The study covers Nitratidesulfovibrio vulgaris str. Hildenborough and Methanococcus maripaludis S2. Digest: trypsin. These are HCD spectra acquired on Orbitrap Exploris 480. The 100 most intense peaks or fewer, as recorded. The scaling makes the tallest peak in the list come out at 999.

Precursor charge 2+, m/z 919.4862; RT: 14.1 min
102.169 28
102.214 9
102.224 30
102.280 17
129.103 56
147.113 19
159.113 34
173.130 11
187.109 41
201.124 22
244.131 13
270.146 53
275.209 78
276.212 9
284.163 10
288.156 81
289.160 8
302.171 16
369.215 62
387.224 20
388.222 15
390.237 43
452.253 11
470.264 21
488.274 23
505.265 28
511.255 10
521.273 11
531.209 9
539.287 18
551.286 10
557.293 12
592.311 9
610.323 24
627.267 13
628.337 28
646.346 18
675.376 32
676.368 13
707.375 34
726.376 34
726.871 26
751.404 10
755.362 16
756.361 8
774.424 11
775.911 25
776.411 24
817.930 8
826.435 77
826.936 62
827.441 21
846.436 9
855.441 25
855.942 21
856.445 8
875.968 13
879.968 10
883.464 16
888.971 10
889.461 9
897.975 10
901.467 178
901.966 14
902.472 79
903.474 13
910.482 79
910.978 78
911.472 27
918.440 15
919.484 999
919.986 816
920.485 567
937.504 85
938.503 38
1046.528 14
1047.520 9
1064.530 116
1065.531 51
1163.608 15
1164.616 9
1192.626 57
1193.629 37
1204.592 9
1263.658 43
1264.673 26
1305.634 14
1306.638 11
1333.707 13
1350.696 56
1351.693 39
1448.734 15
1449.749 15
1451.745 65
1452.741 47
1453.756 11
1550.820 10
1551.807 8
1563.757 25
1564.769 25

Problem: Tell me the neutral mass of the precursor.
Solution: The calculation (m/z − 1.00728) × 2 returns 1836.958 Da.

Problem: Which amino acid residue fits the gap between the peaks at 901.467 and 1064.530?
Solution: With a residue mass of 163.063, tyrosine (Y) matches the gap of 163.063.

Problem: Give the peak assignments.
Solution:
147.113	y1 +K
275.209	y2 +K
390.237	y3 +D
505.265	y4 +D
675.376	y6 +GI
901.467	y8 +PE
1064.530	y9 +Y
1192.626	y10 +K
1263.658	y11 +A
1350.696	y12 +S
1451.745	y13 +T
726.376	y13^2
1550.820	y14 +V
775.911	y14^2
826.435	y15^2 +T
875.968	y16^2 +V
187.109	b2 +SV
288.156	b3 +T
387.224	b4 +V
488.274	b5 +T
646.346	b7 +SA
937.504	b9 +KY
1163.608	b11 +PE
1333.707	b13 +GI
1448.734	b14 +D
1563.757	b15 +D
846.436	b16^2 +K
129.103	y1-H2O
883.464	y8-H2O
1046.528	y9-H2O
270.146	b3-H2O
369.215	b4-H2O
470.264	b5-H2O
557.293	b6-H2O
628.337	b7-H2O
159.113	a2
910.482	parent-H2O^2
919.484	parent^2
173.130	internal VT-CO
201.124	internal VT
244.131	internal DK
284.163	internal TVT-H2O
302.171	internal TVT
388.222	internal TSAK
627.267	internal PEGIDD
276.212	y2 13C
289.160	b3 13C
726.871	y13^2 13C
776.411	y14^2 13C
826.936	y15^2 13C
827.441	y15^2 13C2
902.472	y8 13C
903.474	y8 13C2
910.978	parent-H2O^2 13C
919.986	parent^2 13C
920.485	parent^2 13C2
938.503	b9 13C
1065.531	y9 13C
1164.616	b11 13C
1193.629	y10 13C
1351.693	y12 13C
1449.749	b14 13C
1452.741	y13 13C
1453.756	y13 13C2
1564.769	b15 13C

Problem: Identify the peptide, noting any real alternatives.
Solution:
1. SVTVTSAKYPEGIDDKK (prob. 99%)

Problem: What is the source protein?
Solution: Aspartate aminotransferase (aspC, Q6M080, Methanococcus maripaludis), residues 297 to 313.